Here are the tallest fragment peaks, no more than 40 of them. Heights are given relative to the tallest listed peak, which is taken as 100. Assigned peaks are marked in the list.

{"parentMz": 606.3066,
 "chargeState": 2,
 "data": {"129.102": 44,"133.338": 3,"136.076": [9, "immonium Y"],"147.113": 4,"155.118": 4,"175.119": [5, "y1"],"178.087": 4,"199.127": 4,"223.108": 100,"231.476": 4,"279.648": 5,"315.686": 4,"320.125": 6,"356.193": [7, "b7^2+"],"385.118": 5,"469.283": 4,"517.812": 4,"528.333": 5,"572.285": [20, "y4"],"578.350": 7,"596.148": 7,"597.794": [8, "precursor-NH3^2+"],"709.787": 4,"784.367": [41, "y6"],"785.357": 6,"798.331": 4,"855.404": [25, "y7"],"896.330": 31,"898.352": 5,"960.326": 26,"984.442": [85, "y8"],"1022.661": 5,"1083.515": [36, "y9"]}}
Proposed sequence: KVEAPDAYYR [0.99]
PTMs: none
Precursor error: +0.3 ppm
Explained intensity: 44%
Backbone bonds with an ion: 7 of 9
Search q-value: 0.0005
Species: Trichoplusia ni
Order taken from the database: P5-D6

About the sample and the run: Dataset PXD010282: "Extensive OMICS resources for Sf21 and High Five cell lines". The study covers Spodoptera frugiperda and Trichoplusia ni. Experimental condition: strain: High Five; material: cells; extract: tryptic peptides, high pH reversed-phase prefractionated; method: MaxQuant Andromeda peak list, HCD FTMS. The digest was prepared with trypsin. Peaks come from MaxQuant's processed lists, in which most multiply charged fragments are given as 1+.